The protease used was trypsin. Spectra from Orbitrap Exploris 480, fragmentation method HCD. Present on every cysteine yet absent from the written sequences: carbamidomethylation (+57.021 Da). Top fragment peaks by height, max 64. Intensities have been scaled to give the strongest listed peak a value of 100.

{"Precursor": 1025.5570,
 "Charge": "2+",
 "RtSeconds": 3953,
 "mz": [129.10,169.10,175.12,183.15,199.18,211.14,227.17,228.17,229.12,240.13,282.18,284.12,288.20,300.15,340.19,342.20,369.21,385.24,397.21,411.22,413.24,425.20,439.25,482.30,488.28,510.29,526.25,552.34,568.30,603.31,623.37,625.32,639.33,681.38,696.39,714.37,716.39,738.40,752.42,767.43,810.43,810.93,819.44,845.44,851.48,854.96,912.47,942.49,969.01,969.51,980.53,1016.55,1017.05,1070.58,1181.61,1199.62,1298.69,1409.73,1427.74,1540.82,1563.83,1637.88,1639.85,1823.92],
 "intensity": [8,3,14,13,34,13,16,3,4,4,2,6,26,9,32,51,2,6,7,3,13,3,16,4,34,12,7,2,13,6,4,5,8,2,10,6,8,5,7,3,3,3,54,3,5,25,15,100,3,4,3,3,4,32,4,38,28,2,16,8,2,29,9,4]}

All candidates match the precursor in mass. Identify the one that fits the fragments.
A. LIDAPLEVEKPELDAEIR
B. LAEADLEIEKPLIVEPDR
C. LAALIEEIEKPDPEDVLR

The peptide is LIDAPLEVEKPELDAEIR (A).

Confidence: 0.99
Labelled peaks:
169.10	int(AP)
175.12	y(1)
183.15	int(PL-CO)
199.18	a(2)
211.14	int(PL)
227.17	b(2)
229.12	int(ID)
282.18	int(APL)
284.12	int(DAP)
288.20	y(2)
300.15	int(IDA)
340.19	int(PLE)
342.20	b(3)
385.24	a(4)
397.21	int(IDAP)
411.22	int(APLE)
413.24	b(4)
439.25	int(PLEV)
482.30	a(5)
488.28	y(4)
510.29	b(5)
526.25	int(PELDA)
568.30	int(PLEVE)
603.31	y(5)
623.37	b(6)
696.39	int(PLEVEK)
714.37	y(12) 2+
716.39	y(6)
752.42	b(7)
810.43	y(14)-H2O 2+
810.93	y(14)-H2O 2+ iso1
819.44	y(14) 2+
845.44	y(7)
851.48	b(8)
854.96	y(15) 2+
912.47	y(16) 2+
942.49	y(8)
969.01	y(17) 2+
969.51	y(17) 2+ iso1
980.53	b(9)
1016.55	parent-H2O 2+
1017.05	parent-NH3 2+
1070.58	y(9)
1181.61	y(10)-H2O
1199.62	y(10)
1298.69	y(11)
1409.73	y(12)-H2O
1427.74	y(12)
1540.82	y(13)
1637.88	y(14)
1823.92	y(16)